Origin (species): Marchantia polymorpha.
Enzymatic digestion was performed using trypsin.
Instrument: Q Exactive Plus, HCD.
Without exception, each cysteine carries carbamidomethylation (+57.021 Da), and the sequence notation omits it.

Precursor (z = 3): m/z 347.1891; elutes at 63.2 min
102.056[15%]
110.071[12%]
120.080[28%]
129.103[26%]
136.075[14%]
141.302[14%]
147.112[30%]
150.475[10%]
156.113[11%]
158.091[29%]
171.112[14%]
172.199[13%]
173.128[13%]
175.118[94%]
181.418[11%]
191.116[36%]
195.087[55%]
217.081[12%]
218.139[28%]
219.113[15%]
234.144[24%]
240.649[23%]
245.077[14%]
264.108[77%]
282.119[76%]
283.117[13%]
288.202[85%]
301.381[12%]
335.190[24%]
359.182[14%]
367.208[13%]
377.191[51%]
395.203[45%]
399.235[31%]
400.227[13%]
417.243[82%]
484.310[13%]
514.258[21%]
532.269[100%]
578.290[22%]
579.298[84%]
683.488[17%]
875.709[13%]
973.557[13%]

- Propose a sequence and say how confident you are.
  GHSLLDELR
Chance of being right: 99%

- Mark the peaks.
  [(102.056, "imm E"), (110.071, "imm H"), (158.091, "y(1)-NH3"), (175.118, "y(1)"), (195.087, "b(2)"), (217.081, "internal-DE-CO"), (245.077, "internal-DE"), (264.108, "b(3)-H2O"), (282.119, "b(3)"), (288.202, "y(2)"), (367.208, "a(4)"), (377.191, "b(4)-H2O"), (395.203, "b(4)"), (399.235, "y(3)-H2O"), (417.243, "y(3)"), (514.258, "y(4)-H2O"), (532.269, "y(4)")]

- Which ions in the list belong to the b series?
  b2, b3 and b4.